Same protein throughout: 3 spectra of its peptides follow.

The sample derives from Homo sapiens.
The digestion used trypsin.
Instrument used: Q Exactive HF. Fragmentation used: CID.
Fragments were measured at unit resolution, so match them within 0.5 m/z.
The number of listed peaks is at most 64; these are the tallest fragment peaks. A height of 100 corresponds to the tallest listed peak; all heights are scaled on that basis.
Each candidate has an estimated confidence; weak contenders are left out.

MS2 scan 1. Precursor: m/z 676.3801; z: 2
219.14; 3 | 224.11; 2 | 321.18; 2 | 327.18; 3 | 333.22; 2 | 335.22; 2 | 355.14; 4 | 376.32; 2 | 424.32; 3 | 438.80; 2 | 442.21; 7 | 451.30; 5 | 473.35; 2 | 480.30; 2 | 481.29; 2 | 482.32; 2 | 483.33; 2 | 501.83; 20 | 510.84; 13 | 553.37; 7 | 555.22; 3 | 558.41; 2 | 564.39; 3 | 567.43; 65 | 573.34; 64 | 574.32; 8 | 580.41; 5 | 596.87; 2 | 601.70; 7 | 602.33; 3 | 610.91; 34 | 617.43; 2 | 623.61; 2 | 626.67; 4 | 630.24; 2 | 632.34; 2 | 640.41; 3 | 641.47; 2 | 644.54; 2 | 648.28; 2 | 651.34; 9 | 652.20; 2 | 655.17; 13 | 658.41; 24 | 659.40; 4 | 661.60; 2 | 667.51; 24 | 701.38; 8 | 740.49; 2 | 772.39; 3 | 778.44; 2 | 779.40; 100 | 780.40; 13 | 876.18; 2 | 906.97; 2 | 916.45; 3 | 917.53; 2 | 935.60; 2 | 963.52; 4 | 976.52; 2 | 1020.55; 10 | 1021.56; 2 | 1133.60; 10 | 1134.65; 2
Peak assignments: 779.40 -> b5 | 573.34 -> y6 | 667.51 -> p-H2O++ | 780.40 -> b5 13C | 1020.55 -> b8 | 1133.60 -> b9 | 651.34 -> b4 | 701.38 -> y7 | 574.32 -> y6 13C | 580.41 -> b3 | 963.52 -> b7 | 772.39 -> y8 | 555.22 -> y6-H2O | 219.14 -> y2 | 1134.65 -> b9 13C | 376.32 -> b1 | 652.20 -> b4 13C | 1021.56 -> b8 13C
Plausible peptides: {"[+304.2071]-AGFAQPSGLSL": "99%"}

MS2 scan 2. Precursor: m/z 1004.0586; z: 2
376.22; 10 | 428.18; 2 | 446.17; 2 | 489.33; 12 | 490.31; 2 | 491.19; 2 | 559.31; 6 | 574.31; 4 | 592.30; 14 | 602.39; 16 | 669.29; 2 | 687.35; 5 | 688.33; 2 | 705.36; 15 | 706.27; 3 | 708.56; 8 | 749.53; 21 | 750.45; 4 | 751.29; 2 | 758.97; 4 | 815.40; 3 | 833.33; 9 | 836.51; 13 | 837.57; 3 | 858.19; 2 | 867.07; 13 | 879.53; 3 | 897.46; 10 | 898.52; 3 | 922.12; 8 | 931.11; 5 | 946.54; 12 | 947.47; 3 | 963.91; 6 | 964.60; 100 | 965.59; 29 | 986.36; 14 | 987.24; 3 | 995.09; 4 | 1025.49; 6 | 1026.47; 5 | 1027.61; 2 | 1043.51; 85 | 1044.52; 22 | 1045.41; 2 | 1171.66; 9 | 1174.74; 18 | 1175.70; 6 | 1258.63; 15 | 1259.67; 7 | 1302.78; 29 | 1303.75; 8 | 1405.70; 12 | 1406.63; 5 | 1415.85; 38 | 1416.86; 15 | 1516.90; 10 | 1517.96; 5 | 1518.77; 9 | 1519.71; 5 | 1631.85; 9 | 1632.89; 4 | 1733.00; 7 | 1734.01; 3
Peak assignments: 964.60 -> b6 | 1043.51 -> y9 | 1415.85 -> b10 | 1302.78 -> b9 | 965.59 -> b6 13C | 1044.52 -> y9 13C | 749.53 -> b4 | 1174.74 -> b8 | 602.39 -> b3 | 1416.86 -> b10 13C | 1258.63 -> y11 | 705.36 -> y6 | 592.30 -> y5 | 836.51 -> b5 | 489.33 -> b2 | 946.54 -> b6-H2O or y8 | 1405.70 -> y12 | 1516.90 -> b11 | 376.22 -> y3 or b1 | 1631.85 -> y14 | 1518.77 -> y13 | 833.33 -> y7 | 1171.66 -> y10 | 1303.75 -> b9 13C | 1259.67 -> y11 13C | 1733.00 -> b13 | 1025.49 -> y9-H2O | 1175.70 -> b8 13C | 1519.71 -> y13 13C | 1517.96 -> b11 13C | 687.35 -> y6-H2O | 1406.63 -> y12 13C | 750.45 -> b4 13C | 1632.89 -> y14 13C | 995.09 -> p-H2O++ | 1734.01 -> b13 13C | 837.57 -> b5 13C | 815.40 -> y7-H2O | 706.27 -> y6 13C | 491.19 -> y4 | 490.31 -> b2 13C
Plausible peptides: {"[+304.2071]-AILFSQPLQITDTQQ": "99%"}

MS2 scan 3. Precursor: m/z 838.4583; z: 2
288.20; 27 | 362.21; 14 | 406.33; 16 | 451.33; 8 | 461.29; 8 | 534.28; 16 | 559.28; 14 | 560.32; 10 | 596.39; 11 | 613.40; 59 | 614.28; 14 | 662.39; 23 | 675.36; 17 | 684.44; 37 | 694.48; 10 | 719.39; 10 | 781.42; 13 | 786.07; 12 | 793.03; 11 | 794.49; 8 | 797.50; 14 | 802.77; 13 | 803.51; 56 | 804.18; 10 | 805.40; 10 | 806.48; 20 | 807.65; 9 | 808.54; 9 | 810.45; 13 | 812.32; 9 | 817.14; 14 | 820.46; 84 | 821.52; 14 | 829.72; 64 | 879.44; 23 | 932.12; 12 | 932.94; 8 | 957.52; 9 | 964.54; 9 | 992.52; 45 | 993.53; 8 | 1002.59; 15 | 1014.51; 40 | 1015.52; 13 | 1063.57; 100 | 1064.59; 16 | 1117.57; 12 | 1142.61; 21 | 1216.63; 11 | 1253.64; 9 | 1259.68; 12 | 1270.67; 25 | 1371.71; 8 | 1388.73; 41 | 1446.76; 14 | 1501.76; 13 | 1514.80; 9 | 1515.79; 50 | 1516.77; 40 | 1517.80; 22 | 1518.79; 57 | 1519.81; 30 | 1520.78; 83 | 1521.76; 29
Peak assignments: 1063.57 -> b7 | 829.72 -> p-H2O++ | 613.40 -> y5 | 992.52 -> b6 | 1388.73 -> b10 | 1014.51 -> y9 | 684.44 -> y6 | 288.20 -> y2 | 1270.67 -> y11 | 662.39 -> b3 | 879.44 -> b5 | 1142.61 -> y10 | 1064.59 -> b7 13C | 534.28 -> b2 | 406.33 -> b1 | 614.28 -> y5 13C | 797.50 -> y7 | 1015.52 -> y9 13C | 1501.76 -> b11 | 1259.68 -> b9 | 596.39 -> y5-NH3 | 719.39 -> b4 | 964.54 -> a6 | 1253.64 -> y11-NH3 | 957.52 -> y8 | 993.53 -> b6 13C | 1371.71 -> b10-NH3
Plausible peptides: {"[+304.2071]-TQQGC[+57.0215]IAPVELR": "99%"}

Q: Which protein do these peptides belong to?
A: NHL repeat-containing protein 2 (NHLRC2, Q8NBF2).

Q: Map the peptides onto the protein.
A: AGFAQPSGLSL (407-417), AILFSQPLQITDTQQ (700-714), TQQGCIAPVELR (712-723).

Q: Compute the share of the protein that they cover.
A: Covered: 35 of 726 residues = 5%.